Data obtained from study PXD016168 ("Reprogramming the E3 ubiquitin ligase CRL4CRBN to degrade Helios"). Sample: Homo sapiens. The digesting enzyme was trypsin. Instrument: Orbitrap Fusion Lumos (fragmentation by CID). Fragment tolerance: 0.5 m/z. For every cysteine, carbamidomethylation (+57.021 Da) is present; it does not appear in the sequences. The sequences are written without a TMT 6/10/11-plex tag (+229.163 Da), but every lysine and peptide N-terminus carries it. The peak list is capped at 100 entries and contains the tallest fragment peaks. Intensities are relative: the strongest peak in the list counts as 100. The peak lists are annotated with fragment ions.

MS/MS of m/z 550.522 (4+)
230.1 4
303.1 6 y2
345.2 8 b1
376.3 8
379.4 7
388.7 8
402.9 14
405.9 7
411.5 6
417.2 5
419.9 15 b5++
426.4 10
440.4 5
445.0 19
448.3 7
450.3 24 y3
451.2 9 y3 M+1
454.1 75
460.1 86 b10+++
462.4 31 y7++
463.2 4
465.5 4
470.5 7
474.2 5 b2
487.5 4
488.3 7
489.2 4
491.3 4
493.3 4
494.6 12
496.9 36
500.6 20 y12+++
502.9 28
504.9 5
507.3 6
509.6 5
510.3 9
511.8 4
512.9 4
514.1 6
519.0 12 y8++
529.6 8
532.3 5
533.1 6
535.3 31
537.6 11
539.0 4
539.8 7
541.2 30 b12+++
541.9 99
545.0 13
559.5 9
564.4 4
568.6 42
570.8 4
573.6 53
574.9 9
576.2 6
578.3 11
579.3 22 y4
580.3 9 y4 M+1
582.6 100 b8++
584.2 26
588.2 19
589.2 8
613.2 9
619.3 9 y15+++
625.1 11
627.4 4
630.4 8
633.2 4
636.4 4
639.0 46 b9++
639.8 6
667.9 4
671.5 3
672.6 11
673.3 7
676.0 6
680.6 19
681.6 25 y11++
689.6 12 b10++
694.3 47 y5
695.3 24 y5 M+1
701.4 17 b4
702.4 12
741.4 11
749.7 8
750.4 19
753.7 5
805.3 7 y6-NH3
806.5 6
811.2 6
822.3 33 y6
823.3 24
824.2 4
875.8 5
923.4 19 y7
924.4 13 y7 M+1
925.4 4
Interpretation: DENIHTSHITQDEFQR
Certainty: 99%
Modified residues: only the fixed ones | Molecular formula: C90[13C]4H144N27[15N]O33 | Theoretical neutral mass: 2198.0555 Da | Intensity explained: 41% | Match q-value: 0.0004 | Protein: Centromere protein C (CENPC, Q03188) | Precursor neutral mass: 2198.059 Da | Order not fixed by the main ion series: N3-I4, T6-H8, Q15-R16